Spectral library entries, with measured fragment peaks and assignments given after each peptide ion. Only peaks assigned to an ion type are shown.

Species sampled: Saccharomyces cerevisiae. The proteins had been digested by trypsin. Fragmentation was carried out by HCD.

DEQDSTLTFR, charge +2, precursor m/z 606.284
Mz 101.071 Int 46 [imm Q]
Mz 102.055 Int 11 [imm E]
Mz 120.082 Int 6 [imm F]
Mz 158.094 Int 3 [y1-NH3]
Mz 175.120 Int 25 [y1]
Mz 217.083 Int 82 [a2]
Mz 227.067 Int 10 [b2-H2O]
Mz 240.099 Int 6 [int(EQ-H2O)]
Mz 244.094 Int 19 [int(QD)]
Mz 245.077 Int 36 [b2]
Mz 249.125 Int 3 [int(TF)]
Mz 258.110 Int 3 [int(EQ)]
Mz 305.162 Int 5 [y2-NH3]
Mz 322.189 Int 19 [y2]
Mz 355.125 Int 6 [b3-H2O]
Mz 373.137 Int 8 [b3]
Mz 406.211 Int 7 [y3-NH3]
Mz 423.237 Int 45 [y3]
Mz 475.242 Int 28 [y8-H2O²⁺]
Mz 488.164 Int 6 [b4]
Mz 536.322 Int 34 [y4]
Mz 637.370 Int 36 [y5]
Mz 706.391 Int 4 [y6-H2O]
Mz 724.402 Int 75 [y6]
Mz 821.414 Int 8 [y7-H2O]
Mz 839.429 Int 100 [y7]
Mz 949.471 Int 7 [y8-H2O]
Mz 950.461 Int 29 [y8-NH3]
Mz 967.488 Int 50 [y8]
Chance of being right: 0.99

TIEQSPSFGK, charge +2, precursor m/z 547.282
Mz 101.071 Int 15 [imm Q]
Mz 120.082 Int 15 [imm F]
Mz 129.103 Int 25 [y1-H2O]
Mz 130.087 Int 6 [y1-NH3]
Mz 147.114 Int 10 [y1]
Mz 187.145 Int 100 [a2]
Mz 204.136 Int 9 [y2]
Mz 207.113 Int 9 [int(SF-CO)]
Mz 215.139 Int 18 [b2]
Mz 216.099 Int 7 [int(QS)]
Mz 235.108 Int 4 [int(SF)]
Mz 351.205 Int 4 [y3]
Mz 438.238 Int 6 [y4]
Mz 517.287 Int 5 [y5-H2O]
Mz 535.290 Int 36 [y5]
Mz 622.323 Int 14 [y6]
Mz 733.360 Int 7 [y7-NH3]
Mz 750.378 Int 6 [y7]
Mz 861.424 Int 4 [y8-H2O]
Mz 862.408 Int 5 [y8-NH3]
Mz 879.418 Int 23 [y8]
Chance of being right: 0.99